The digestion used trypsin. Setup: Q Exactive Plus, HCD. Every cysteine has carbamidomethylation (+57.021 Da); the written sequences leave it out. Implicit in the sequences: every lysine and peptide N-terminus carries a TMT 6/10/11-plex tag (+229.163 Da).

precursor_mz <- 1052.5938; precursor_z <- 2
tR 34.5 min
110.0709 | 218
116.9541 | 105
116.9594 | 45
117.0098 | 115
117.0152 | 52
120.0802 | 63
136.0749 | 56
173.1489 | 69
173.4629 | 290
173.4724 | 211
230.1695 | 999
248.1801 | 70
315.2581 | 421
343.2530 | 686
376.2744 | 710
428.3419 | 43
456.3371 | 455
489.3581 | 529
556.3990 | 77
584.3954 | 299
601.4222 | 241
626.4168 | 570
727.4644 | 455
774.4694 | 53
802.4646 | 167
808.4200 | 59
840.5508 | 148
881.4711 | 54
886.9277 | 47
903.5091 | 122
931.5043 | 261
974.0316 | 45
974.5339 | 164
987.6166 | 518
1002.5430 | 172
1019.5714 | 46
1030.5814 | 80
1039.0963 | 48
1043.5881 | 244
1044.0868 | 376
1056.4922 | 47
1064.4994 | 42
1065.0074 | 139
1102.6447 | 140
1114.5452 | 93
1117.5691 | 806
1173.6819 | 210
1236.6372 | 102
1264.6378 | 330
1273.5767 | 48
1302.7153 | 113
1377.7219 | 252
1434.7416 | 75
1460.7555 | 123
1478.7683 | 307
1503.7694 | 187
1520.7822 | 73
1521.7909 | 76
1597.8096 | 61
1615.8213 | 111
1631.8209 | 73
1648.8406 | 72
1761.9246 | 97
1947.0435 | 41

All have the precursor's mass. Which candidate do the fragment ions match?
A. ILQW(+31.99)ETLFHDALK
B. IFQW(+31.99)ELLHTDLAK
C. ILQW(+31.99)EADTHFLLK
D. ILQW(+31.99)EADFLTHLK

D.

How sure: probable
Fragment assignments: {"376.27": "y1", "489.36": "y2", "626.42": "y3", "727.46": "y4", "840.55": "y5", "987.62": "y6", "1102.64": "y7", "1173.68": "y8", "1302.72": "y9", "1520.78": "y10", "1648.84": "y11", "1761.92": "y12", "881.47": "y12 2+", "343.25": "b1", "456.34": "b2", "584.40": "b3", "802.46": "b4", "931.50": "b5", "1002.54": "b6", "1117.57": "b7", "1264.64": "b8", "1377.72": "b9", "1478.77": "b10", "1615.82": "b11", "808.42": "b11 2+", "1503.77": "y10-NH3", "1631.82": "y11-NH3", "1460.76": "b10-H2O", "1597.81": "b11-H2O", "315.26": "a1", "428.34": "a2", "556.40": "a3", "774.47": "a4", "903.51": "a5", "1236.64": "a8", "1043.59": "parent-H2O 2+", "1044.09": "parent-NH3 2+", "110.07": "imm. H", "120.08": "imm. F", "230.17": "tag ion", "1521.79": "y10 iso1"}